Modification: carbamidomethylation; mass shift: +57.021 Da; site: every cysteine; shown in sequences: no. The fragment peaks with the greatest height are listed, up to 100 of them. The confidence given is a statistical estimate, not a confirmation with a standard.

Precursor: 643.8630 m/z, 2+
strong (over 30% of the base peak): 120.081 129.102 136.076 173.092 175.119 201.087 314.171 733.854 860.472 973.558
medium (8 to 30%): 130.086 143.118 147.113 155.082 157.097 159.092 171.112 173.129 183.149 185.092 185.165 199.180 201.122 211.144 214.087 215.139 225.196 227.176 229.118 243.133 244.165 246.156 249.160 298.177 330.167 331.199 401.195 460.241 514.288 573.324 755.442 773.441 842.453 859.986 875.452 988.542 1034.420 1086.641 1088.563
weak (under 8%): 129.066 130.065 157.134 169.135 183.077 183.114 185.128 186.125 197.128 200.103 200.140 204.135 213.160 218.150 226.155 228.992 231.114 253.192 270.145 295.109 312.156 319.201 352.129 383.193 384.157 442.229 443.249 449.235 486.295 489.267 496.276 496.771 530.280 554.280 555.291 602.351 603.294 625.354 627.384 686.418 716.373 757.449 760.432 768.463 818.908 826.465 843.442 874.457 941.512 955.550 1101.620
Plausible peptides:
1) AELLSSLLESPK, 0.99
PTMs: none | Chemical formula: C57H99N13O20 | Calculated mass: 1285.7129 Da | Error: -1.2 ppm | Matched intensity: 43% | Bond coverage: 9 of 11 | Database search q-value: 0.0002 | Neutral mass: 1285.711 Da | Order not shown by the fragments: A1-E2, S6-L7
Fragment assignments: [(147.11, "y1 +K"), (244.17, "y2 +P"), (331.20, "y3 +S"), (460.24, "y4 +E"), (573.32, "y5 +L"), (773.44, "y7 +SL"), (860.47, "y8 +S"), (973.56, "y9 +L"), (1086.64, "y10 +L"), (201.09, "b2 +AE"), (314.17, "b3 +L"), (514.29, "b5 +LS"), (129.10, "y1-H2O"), (130.09, "y1-NH3"), (226.16, "y2-H2O"), (442.23, "y4-H2O"), (843.44, "y8-NH3"), (955.55, "y9-H2O"), (183.08, "b2-H2O"), (496.28, "b5-H2O"), (173.09, "a2"), (486.30, "a5"), (312.16, "internal LES-H2O"), (330.17, "internal LES"), (443.25, "internal ELLS")]

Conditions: Sample details: organism: Metallosphaera javensis and Candidatus Micrarchaeota ARM-1; material: whole cells; treatment: co-culture with symbiont ARM-1. The protein sample was treated with trypsin for digestion. Run on Orbitrap Exploris 480, fragmented with HCD.